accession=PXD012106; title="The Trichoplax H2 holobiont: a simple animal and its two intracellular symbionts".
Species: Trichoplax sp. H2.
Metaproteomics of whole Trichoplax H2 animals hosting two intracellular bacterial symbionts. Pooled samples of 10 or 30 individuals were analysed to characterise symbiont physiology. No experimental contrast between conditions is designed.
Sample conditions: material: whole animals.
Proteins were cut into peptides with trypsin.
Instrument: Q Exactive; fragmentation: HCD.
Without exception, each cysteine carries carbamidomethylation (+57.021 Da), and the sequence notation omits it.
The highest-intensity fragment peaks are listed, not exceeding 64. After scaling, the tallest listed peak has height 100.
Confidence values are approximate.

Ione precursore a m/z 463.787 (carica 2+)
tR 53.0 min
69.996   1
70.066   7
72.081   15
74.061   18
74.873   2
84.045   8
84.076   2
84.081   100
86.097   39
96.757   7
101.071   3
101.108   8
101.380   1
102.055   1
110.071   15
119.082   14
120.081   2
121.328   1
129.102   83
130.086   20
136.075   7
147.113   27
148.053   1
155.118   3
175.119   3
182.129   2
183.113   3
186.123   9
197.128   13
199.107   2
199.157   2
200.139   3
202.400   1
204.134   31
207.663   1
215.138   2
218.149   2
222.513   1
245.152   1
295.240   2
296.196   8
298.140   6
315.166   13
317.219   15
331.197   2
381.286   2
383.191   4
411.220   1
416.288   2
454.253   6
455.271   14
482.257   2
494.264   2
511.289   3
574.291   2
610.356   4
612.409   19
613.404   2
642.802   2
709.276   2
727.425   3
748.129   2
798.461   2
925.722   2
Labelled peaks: 70.07: P immonium, 72.08: V immonium, 84.08: K-NH3 immonium, 86.10: L/I immonium, 101.11: a1, 129.10: y1-H2O, 130.09: y1-NH3, 147.11: y1, 182.13: b2-H2O, 183.11: b2-NH3, 186.12: y2-H2O, 197.13: int. PV, 200.14: b2, 204.13: y2, 296.20: int. PVV, 298.14: b3-NH3, 315.17: b3, 317.22: y3, 383.19: int. ADPV, 411.22: int. DPVV, 416.29: y4, 455.27: precursor-NH3++, 494.26: b5-NH3, 511.29: b5, 610.36: b6, 612.41: y6, 727.43: y7, 798.46: y8
Top hit: KADPVVLGK
How sure: 0.99
Molecular formula: C42H75N11O12; Share of listed intensity explained: 78%; Bonds covered: 7 of 8; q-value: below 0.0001